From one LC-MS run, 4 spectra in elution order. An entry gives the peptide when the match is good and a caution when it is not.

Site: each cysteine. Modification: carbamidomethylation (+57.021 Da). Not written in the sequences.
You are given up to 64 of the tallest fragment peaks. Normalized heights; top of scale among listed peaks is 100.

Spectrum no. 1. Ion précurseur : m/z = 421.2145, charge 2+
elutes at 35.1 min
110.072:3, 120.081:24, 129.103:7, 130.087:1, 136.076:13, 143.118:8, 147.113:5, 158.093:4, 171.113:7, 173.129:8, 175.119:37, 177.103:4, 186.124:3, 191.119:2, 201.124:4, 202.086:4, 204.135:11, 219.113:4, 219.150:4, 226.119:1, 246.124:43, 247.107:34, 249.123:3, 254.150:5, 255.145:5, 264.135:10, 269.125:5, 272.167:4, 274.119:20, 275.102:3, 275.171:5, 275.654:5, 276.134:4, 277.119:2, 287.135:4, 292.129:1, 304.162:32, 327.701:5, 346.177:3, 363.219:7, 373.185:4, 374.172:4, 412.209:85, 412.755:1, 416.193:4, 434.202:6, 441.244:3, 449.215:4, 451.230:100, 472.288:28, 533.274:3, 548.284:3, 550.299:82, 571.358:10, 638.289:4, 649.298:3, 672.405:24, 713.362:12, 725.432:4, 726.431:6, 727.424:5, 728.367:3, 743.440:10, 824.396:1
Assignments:
mz,ion
175.119,y1
304.162,y2
451.230,y3
550.299,y4
275.654,y4++
713.362,y5
292.129,b2
158.093,y1-NH3
287.135,y2-NH3
434.202,y3-NH3
533.274,y4-NH3
274.119,b2-H2O
275.102,b2-NH3
373.185,b3-H2O
374.172,b3-NH3
649.298,b5-H2O
264.135,a2
412.209,prec-H2O++
249.123,int FE-CO
277.119,int FE
120.081,Imm-F
136.076,Imm-Y
Peptide: QYVFER
Match confidence: firm
Other candidates: -
Modifications: none | Chemical formula: C39H56N10O11 | Calculated monoisotopic mass: 840.4130 Da | Source protein: Beta-crystallin B3 (CRYBB3, P26998) | Position in protein: 170-175

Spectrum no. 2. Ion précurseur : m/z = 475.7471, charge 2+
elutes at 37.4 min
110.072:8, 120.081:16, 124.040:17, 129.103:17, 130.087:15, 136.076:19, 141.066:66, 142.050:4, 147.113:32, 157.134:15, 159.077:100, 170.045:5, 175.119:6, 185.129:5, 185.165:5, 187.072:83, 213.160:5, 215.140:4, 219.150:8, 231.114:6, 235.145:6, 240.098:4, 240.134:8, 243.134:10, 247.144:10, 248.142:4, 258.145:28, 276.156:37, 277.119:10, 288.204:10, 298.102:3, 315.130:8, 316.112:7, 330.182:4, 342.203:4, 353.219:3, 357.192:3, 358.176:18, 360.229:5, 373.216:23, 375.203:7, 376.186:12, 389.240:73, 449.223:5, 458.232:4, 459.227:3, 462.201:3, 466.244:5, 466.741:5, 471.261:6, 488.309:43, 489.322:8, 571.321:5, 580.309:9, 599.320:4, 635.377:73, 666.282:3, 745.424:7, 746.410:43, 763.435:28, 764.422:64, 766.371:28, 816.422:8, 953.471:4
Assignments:
mz,ion
147.113,y1
276.156,y2
389.240,y3
488.309,y4
635.377,y5
763.435,y6
187.072,b2
315.130,b3
462.201,b4
129.103,y1-H2O
130.087,y1-NH3
258.145,y2-H2O
745.424,y6-H2O
746.410,y6-NH3
373.216,y6-H2O++
298.102,b3-NH3
159.077,a2
466.244,prec-H2O++
466.741,prec-NH3++
185.165,int VL-CO
213.160,int VL
215.140,int LE-CO
219.150,int FV-CO
243.134,int LE
247.144,int FV
342.203,int VLE
360.229,int FVL
375.203,int QFV
120.081,Imm-F
Peptide: GEQFVLEK at M+1
Match confidence: fair
Other candidates: GEQ[+0.9840]FVLEK (speculative)
Source protein: Beta-crystallin B3 (CRYBB3, P26998) | Position in protein: 76-83

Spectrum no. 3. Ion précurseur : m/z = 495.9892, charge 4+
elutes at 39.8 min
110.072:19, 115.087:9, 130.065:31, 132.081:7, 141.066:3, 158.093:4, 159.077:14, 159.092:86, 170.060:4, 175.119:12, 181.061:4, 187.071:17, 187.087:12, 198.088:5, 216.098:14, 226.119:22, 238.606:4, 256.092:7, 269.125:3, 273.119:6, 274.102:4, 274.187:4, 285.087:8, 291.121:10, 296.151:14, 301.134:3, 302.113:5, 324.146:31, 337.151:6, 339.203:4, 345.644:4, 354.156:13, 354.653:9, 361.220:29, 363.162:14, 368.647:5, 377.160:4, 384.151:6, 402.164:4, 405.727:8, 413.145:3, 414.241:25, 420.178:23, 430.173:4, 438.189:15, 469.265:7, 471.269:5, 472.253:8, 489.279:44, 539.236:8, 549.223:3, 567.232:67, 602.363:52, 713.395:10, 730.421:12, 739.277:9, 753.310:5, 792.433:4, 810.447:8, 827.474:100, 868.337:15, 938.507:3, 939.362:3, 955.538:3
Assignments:
mz,ion
175.119,y1
274.187,y2
361.220,y3
489.279,y4
602.363,y5
730.421,y6
827.474,y7
414.241,y7++
955.538,y8
324.146,b2
438.189,b3
567.232,b4
753.310,b5
377.160,b5++
868.337,b6
158.093,y1-NH3
471.269,y4-H2O
472.253,y4-NH3
713.395,y6-NH3
810.447,y7-NH3
405.727,y7-NH3++
938.507,y8-NH3
469.265,y8-H2O++
420.178,b3-H2O
549.223,b4-H2O
368.647,b5-NH3++
296.151,a2
539.236,a4
141.066,int AS-H2O
159.077,int AS
187.071,int DA
198.088,int SQ-H2O
216.098,int SQ
226.119,int QP
256.092,int DAS-H2O
274.102,int DAS
302.113,int WD
339.203,int PQL
402.164,int DASQ
430.173,int WNE
110.072,Imm-H
159.092,Imm-W
Peptide: HWNEWDASQPQLQSVR
Match confidence: firm
Other candidates: -
Modifications: none | Chemical formula: C87H125N27O27 | Calculated monoisotopic mass: 1979.9238 Da | Source protein: Beta-crystallin B3 (CRYBB3, P26998) | Position in protein: 180-195

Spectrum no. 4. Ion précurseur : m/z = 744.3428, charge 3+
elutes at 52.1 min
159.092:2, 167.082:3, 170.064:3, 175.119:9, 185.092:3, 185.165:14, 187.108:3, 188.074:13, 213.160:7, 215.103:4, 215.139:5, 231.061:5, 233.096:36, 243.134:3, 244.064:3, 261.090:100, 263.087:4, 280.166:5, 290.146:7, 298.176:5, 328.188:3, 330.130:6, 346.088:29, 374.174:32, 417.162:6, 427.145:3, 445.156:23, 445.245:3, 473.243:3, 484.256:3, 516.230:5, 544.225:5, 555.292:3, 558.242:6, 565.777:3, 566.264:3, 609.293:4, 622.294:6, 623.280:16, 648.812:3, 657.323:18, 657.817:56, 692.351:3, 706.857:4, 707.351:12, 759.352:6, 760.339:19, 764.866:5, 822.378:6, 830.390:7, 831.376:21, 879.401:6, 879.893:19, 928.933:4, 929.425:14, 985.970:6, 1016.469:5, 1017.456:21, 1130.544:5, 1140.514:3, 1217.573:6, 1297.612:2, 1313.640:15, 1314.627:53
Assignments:
mz,ion
175.119,y1
290.146,y2
566.264,y4
623.280,y5
760.339,y6
831.376,y7
1017.456,y8
1130.544,y9
565.777,y9++
1217.573,y10
609.293,y10++
1314.627,y11
657.817,y11++
707.351,y12++
764.866,y13++
822.378,y14++
879.893,y15++
929.425,y16++
985.970,y17++
261.090,b2
374.174,b3
473.243,b4
648.812,y11-H2O++
233.096,a2
167.082,int PS-H2O
185.092,int PS
185.165,int IV-CO
187.108,int VD-CO
213.160,int IV
215.103,int VD
215.139,int EI-CO
231.061,int DD
243.134,int EI
280.166,int PSL-H2O
298.176,int PSL
328.188,int IVD
330.130,int VDD
346.088,int DDD
445.156,int VDDD
484.256,int PSLW
555.292,int PSLWA
692.351,int PSLWAH
159.092,Imm-W
Peptide: MEIVDDDVPSLWAHGFQ[+0.9840]DR
Match confidence: firm
Other candidates: -
Modifications: deamidation on Q17 | Chemical formula: C98H143N25O33S | Calculated monoisotopic mass: 2230.0001 Da | Source protein: Beta-crystallin B3 (CRYBB3, P26998) | Position in protein: 129-147

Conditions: Sample species: Homo sapiens. Protease for the digest: trypsin. Fragmentation was done with HCD.